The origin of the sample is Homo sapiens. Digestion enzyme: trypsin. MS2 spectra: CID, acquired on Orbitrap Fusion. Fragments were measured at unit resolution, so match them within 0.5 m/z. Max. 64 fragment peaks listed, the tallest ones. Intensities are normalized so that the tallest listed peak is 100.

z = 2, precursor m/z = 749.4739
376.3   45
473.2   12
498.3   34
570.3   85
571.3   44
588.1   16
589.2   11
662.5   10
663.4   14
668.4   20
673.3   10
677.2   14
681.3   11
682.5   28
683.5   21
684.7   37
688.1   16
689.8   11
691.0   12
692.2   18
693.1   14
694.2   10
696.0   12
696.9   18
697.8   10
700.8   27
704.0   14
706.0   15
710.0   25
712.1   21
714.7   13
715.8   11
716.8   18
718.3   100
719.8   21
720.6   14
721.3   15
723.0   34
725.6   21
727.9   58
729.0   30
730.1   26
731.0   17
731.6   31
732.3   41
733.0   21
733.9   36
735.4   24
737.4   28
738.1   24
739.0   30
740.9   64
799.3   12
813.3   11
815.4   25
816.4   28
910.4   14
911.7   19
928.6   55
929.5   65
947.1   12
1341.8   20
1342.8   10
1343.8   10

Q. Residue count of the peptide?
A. Number of residues: 10.

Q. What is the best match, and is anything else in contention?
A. [+229.1629]-TGTVGK[+42.0106]LPPK[+229.1629] (99%)

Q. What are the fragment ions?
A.
ion	m/z
y1	376.3
y2	473.2
y3	570.3
b4	588.1
b6	815.4
b7	928.6
y6 or b7-H2O	910.4
parent-H2O++	740.9

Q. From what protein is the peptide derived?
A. Kanadaptin (SLC4A1AP, Q9BWU0), residues 567 to 576.